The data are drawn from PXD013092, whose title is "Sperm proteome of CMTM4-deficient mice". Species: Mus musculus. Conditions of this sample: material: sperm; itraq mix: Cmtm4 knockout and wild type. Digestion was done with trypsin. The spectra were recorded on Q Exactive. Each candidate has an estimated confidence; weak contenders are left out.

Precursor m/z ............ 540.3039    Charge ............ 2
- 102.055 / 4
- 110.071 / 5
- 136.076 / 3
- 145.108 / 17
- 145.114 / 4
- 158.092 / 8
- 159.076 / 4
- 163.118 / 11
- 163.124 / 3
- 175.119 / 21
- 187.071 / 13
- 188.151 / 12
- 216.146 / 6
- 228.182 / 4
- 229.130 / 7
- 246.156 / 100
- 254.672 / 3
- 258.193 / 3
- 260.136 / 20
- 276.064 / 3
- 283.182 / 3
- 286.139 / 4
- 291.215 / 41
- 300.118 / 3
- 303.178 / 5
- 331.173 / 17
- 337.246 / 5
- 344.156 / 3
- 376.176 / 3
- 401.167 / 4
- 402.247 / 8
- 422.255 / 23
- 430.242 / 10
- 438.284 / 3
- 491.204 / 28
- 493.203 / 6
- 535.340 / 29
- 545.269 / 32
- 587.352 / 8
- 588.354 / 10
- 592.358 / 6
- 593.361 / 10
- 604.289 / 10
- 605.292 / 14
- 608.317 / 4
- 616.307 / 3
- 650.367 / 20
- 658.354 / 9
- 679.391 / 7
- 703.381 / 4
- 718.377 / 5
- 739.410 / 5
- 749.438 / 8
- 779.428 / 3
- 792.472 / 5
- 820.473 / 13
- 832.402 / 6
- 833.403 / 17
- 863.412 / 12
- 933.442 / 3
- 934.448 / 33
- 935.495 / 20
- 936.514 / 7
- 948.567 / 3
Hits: {"(+144.10)-DAVDLMK(+144.10)": "99%"}
Modified residues: an iTRAQ 4-plex tag on the N-terminus and an iTRAQ 4-plex tag on K7; Intensity explained: 35%; Bond coverage: 6 of 6; Precursor neutral mass: 1078.593 Da; Order not shown by the fragments: none
Fragment annotation: 145.108 [tag ion], 260.136 [b1], 286.139 [int AVD], 291.215 [y1], 303.178 [a2], 331.173 [b2], 402.247 [a3], 422.255 [y2], 430.242 [b3], 535.340 [y3], 545.269 [b4], 650.367 [y4], 658.354 [b5], 749.438 [y5], 820.473 [y6]